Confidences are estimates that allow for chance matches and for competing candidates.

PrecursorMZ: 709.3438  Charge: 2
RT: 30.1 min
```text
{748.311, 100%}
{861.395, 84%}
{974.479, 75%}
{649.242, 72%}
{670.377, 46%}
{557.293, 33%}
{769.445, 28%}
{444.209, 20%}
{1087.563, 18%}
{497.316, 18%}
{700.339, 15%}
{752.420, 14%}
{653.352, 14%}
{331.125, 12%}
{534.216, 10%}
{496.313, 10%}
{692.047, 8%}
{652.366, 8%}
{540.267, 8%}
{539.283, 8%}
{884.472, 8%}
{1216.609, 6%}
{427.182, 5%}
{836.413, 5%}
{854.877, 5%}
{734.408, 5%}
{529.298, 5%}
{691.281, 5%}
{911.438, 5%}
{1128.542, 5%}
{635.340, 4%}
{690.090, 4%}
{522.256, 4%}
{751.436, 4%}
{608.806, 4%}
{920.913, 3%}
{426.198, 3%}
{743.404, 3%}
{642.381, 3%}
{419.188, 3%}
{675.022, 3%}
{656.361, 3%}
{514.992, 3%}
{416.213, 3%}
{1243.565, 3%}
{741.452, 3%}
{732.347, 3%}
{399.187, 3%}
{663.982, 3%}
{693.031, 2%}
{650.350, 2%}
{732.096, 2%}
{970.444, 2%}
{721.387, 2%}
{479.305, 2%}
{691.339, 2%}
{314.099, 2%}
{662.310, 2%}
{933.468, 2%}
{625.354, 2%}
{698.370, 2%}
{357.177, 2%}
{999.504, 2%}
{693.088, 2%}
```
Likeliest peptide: SNEILIVDDEDR (0.99)
Modified residues: none | Formula: C58H96N16O25 | Theoretical neutral mass: 1416.6733 Da | Share of listed intensity explained: 84% | Cleavages seen: 10 of 11 | Order not fixed by the main ion series: S1-N2
Explained peaks:
| m/z | ion |
|---|---|
| 419.188 | y3 |
| 534.216 | y4 |
| 649.242 | y5 |
| 748.311 | y6 |
| 861.395 | y7 |
| 974.479 | y8 |
| 1087.563 | y9 |
| 1216.609 | y10 |
| 608.806 | y10^2+ |
| 331.125 | b3 |
| 444.209 | b4 |
| 557.293 | b5 |
| 670.377 | b6 |
| 769.445 | b7 |
| 884.472 | b8 |
| 999.504 | b9 |
| 1128.542 | b10 |
| 1243.565 | b11 |
| 314.099 | b3-NH3 |
| 426.198 | b4-H2O |
| 427.182 | b4-NH3 |
| 539.283 | b5-H2O |
| 540.267 | b5-NH3 |
| 652.366 | b6-H2O |
| 653.352 | b6-NH3 |
| 751.436 | b7-H2O |
| 752.420 | b7-NH3 |
| 416.213 | a4 |
| 529.298 | a5 |
| 642.381 | a6 |
| 741.452 | a7 |
| 700.339 | prec-H2O^2+ |
| 357.177 | int. NEI |

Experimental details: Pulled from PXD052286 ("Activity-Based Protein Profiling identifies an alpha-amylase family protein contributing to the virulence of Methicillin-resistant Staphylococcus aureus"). The sample originates from Staphylococcus aureus. Recorded for this sample: strain: USA300 JE2; material: cells; medium: tryptic soy agar with 100 mM MgCl2; time: 24 h growth; extract: streptavidin enrichment of probe-labelled proteins. The digesting enzyme was trypsin. The spectra come from LTQ Orbitrap, and fragmentation was by CID.